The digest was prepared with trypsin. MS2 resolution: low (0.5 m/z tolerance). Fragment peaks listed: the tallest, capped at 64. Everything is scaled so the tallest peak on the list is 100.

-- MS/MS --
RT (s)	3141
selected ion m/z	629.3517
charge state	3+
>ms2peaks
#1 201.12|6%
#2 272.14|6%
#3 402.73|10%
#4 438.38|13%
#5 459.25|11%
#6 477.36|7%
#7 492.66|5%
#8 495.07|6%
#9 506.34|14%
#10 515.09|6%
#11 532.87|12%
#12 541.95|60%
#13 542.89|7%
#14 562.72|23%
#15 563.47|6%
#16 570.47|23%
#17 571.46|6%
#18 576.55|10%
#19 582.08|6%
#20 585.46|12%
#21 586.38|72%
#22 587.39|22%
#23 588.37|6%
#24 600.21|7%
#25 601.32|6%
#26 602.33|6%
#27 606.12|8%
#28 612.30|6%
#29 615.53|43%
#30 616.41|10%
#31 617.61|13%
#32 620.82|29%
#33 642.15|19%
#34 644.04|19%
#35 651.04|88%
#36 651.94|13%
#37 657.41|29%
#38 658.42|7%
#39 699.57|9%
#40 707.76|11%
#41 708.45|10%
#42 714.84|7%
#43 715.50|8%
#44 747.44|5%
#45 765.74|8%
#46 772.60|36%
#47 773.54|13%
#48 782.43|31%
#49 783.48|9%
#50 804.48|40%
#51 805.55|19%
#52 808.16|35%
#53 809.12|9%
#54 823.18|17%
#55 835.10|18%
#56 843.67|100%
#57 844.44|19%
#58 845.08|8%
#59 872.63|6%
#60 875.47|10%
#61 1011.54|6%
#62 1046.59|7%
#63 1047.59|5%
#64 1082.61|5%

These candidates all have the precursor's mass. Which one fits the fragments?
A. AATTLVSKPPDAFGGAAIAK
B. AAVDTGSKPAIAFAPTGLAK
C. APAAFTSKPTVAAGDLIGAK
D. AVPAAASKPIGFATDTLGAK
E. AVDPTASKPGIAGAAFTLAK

AAVDTGSKPAIAFAPTGLAK, choice B. The number of matched b and y ions is 10 for A, 21 for B, 5 for C, 3 for D and 2 for E.

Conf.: very strong, 99%
Ions assigned:
m/z 586.38: y(6)
m/z 657.41: y(7)
m/z 804.48: y(8)
m/z 402.73: y(8) 2+
m/z 875.47: y(9)
m/z 438.38: y(9) 2+
m/z 495.07: y(10) 2+
m/z 714.84: y(15) 2+
m/z 765.74: y(16) 2+
m/z 823.18: y(17) 2+
m/z 872.63: y(18) 2+
m/z 515.09: b(6)
m/z 602.33: b(7)
m/z 1011.54: b(11)
m/z 506.34: b(11) 2+
m/z 1082.61: b(12)
m/z 541.95: b(12) 2+
m/z 615.53: b(13) 2+
m/z 651.04: b(14) 2+
m/z 699.57: b(15) 2+
m/z 835.10: b(18) 2+
m/z 201.12: y(2)-NH3
m/z 532.87: b(12)-H2O 2+
m/z 587.39: y(6) 13C
m/z 658.42: y(7) 13C
m/z 805.55: y(8) 13C